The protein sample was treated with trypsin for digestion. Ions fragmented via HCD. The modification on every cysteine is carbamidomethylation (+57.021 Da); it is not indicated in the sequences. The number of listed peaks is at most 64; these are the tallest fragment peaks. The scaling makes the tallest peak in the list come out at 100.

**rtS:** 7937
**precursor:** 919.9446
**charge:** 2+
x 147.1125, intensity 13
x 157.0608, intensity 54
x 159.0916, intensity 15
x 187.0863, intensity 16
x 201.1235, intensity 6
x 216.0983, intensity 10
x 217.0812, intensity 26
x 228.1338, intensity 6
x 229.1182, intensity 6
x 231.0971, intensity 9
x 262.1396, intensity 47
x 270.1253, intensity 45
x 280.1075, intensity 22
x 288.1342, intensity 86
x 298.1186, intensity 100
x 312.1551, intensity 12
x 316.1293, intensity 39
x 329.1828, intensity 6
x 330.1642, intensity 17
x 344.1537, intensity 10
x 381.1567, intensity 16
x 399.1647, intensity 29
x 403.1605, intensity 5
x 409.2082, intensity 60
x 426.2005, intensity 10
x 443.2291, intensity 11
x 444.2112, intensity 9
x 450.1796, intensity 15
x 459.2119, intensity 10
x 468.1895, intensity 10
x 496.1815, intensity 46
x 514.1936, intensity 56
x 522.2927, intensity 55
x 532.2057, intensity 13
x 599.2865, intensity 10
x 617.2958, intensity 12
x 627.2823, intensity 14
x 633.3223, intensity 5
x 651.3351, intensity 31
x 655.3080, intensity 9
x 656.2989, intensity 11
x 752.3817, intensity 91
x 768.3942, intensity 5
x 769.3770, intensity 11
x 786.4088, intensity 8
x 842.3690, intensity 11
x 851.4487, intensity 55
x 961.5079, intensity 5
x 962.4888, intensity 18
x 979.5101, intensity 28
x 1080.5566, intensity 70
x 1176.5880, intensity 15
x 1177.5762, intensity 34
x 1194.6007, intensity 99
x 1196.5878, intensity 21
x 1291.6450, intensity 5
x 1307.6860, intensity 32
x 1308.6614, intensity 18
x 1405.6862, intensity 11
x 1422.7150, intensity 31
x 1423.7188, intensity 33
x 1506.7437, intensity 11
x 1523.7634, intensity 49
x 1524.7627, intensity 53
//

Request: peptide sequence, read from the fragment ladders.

The precursor m/z of 919.9446 at charge 2+ translates to a neutral mass of 1837.875 Da.

y ladder as read from the C-terminus, with water plus a proton (19.018) as the base:
y1 147.1125: +128.0947 = K
y2 262.1396: +115.0271 = D
y3 409.2082: +147.0686 = F
y4 522.2927: +113.0845 = L/I
y5 651.3351: +129.0424 = E
y6 752.3817: +101.0466 = T
y7 851.4487: +99.0670 = V
y8 979.5101: +128.0614 = Q
y9 1080.5566: +101.0465 = T
y10 1194.6007: +114.0441 = N
y11 1307.6860: +113.0853 = L/I
y12 1422.7150: +115.0290 = D
y13 1523.7634: +101.0484 = T
Last y ion to whole peptide (MH+): 315.12 = possibly E + W

b ions, from the N-terminus, starting at a proton (1.007):
b2 316.1293: +315.1220 = possibly E + W
b4 532.2057: +216.0764 = possibly D + T, or E + S

So far the sequence reads (315.1220 Da)TDLNTQVTELFDK, with masses in place of the unread parts. Mass does not tell L from I, so L stands for either.

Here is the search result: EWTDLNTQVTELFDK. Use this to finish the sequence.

The gap of 315.1220 is EW, calculated 315.122.
The peptide's calculated mass is 1837.873 Da.

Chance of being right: 99%
Ion assignments:
| m/z | ion |
|---|---|
| 298.1186 | b2-H2O |
| 1194.6007 | y10 |
| 752.3817 | y6 |
| 288.1342 | a2 |
| 1080.5566 | y9 |
| 409.2082 | y3 |
| 514.1936 | b4-H2O |
| 851.4487 | y7 |
| 522.2927 | y4 |
| 1524.7627 | y13 isotope |
| 1523.7634 | y13 |
| 262.1396 | y2 |
| 316.1293 | b2 |
| 1177.5762 | y10-NH3 |
| 1423.7188 | y12 isotope |
| 1307.6860 | y11 |
| 1422.7150 | y12 |
| 651.3351 | y5 |
| 399.1647 | b3-H2O |
| 979.5101 | y8 |
| 217.0812 | int TD |
| 962.4888 | y8-NH3 |
| 330.1642 | int TDL |
| 1176.5880 | y10-H2O |
| 159.0916 | Imm-W |
| 627.2823 | b5-H2O |
| 147.1125 | y1 |
| 532.2057 | b4 |
| 312.1551 | int TDL-H2O |
| 1506.7437 | y13-NH3 |
| 1405.6862 | y12-NH3 |
| 842.3690 | b7-H2O |
| 344.1537 | int NTQ |
| 216.0983 | int NT |
| 231.0971 | int TE |
| 444.2112 | int TDLN |
| 201.1235 | int VT |
| 228.1338 | int LN |
| 229.1182 | int DL |
| 329.1828 | int LNT |
| 633.3223 | y5-H2O |
| 403.1605 | int WTD |
| 961.5079 | y8-H2O |